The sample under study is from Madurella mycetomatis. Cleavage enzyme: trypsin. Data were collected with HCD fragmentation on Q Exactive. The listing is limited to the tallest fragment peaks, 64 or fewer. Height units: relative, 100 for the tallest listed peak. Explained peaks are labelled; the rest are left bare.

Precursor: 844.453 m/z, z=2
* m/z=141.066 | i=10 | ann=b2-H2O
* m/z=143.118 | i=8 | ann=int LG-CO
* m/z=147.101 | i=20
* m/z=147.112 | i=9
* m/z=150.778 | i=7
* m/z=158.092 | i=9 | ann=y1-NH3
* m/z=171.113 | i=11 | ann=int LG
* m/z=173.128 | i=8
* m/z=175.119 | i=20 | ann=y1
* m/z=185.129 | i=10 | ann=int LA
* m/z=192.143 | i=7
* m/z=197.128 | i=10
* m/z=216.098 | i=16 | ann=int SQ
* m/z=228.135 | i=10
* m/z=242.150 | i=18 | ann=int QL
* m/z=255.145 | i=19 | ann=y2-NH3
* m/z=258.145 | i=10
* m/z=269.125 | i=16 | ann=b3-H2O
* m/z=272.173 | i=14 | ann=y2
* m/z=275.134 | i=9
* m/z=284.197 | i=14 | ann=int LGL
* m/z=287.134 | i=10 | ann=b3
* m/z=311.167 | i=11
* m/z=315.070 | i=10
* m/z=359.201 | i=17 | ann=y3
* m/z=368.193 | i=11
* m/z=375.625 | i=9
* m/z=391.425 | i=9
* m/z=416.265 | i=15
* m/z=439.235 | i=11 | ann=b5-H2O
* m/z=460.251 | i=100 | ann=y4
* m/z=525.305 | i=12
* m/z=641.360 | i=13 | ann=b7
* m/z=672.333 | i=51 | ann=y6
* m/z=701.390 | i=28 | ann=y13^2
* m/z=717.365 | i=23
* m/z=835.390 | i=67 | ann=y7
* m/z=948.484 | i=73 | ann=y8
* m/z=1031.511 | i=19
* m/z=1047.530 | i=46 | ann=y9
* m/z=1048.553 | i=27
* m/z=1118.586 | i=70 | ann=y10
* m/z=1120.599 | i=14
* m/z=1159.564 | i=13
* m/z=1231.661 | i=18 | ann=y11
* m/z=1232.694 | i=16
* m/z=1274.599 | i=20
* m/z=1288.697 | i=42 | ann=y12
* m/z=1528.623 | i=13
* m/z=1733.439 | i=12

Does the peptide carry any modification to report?
No, there is none to report.

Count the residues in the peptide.
Peptide length = 16 residues.

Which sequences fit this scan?
ASQLGLAVLYPDTSPR
ID confidence: high
Looks chimeric with: STNLDQWQWDQLR (2+), giving y3 416.265, y5 717.365, y7 1031.511, y8 1159.564, y9 1274.599